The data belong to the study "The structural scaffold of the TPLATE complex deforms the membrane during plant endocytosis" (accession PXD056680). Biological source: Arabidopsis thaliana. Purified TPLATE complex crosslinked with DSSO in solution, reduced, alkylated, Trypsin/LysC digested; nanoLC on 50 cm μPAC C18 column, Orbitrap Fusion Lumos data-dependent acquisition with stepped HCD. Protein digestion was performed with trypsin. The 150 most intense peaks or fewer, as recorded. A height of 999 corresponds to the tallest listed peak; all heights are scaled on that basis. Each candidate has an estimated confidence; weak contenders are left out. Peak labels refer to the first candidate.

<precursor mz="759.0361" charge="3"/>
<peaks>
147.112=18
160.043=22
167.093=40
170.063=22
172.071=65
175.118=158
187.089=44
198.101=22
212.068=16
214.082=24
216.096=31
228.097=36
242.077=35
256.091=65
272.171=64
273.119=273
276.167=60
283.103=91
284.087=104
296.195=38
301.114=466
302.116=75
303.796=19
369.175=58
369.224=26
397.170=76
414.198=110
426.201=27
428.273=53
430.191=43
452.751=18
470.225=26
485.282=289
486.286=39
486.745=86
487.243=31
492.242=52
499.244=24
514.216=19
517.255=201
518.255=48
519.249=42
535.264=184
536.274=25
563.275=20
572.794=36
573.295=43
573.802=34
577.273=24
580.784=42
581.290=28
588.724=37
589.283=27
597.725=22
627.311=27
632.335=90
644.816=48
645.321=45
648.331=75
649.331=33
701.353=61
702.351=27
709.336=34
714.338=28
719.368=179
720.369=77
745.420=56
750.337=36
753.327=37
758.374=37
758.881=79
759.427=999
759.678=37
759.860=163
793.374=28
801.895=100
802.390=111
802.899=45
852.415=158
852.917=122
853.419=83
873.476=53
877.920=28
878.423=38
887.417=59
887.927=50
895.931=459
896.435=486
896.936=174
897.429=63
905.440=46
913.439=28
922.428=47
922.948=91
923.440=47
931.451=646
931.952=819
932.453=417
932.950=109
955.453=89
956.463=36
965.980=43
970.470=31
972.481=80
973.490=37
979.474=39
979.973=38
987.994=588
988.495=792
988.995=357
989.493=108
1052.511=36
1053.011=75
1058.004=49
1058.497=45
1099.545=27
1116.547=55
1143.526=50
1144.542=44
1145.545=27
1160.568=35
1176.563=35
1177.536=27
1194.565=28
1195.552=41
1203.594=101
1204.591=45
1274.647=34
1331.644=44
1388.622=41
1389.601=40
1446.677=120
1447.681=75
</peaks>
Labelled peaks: 175.118 y1, 272.171 y2, 428.273 y3, 972.481 y9, 486.745 y9^2, 1160.568 y11, 580.784 y11^2, 644.816 y12^2, 701.353 y13^2, 801.895 y15^2, 852.415 y16^2, 895.931 y17^2, 931.451 y18^2, 987.994 y19^2, 1052.511 y20^2, 172.071 b1, 301.114 b2, 414.198 b3, 955.453 y9-NH3, 1143.526 y11-NH3, 793.374 y15-NH3^2, 887.417 y17-NH3^2, 979.474 y19-NH3^2, 283.103 b2-H2O, 284.087 b2-NH3, 397.170 b3-NH3, 273.119 a2, 216.096 QS internal, 302.116 b2 M+1, 487.243 y9^2 M+1, 581.290 y11^2 M+1, 645.321 y12^2 M+1, 802.390 y15^2 M+1, 852.917 y16^2 M+1, 853.419 y16^2 M+2, 896.435 y17^2 M+1, 896.936 y17^2 M+2, 931.952 y18^2 M+1, 932.453 y18^2 M+2, 932.950 y18^2 M+3, 956.463 y9-NH3 M+1, 973.490 y9 M+1, 979.973 y19-NH3^2 M+1, 988.495 y19^2 M+1, 988.995 y19^2 M+2, 989.493 y19^2 M+3, 1053.011 y20^2 M+1
Possible peptides:
1) [Carbamidomethyl]-NELASTSNLQSTPGSSSERPR (60%)
2) NE[Carbamidomethyl]LASTSNLQSTPGSSSERPR (10%)
Measured neutral mass: 2274.086 Da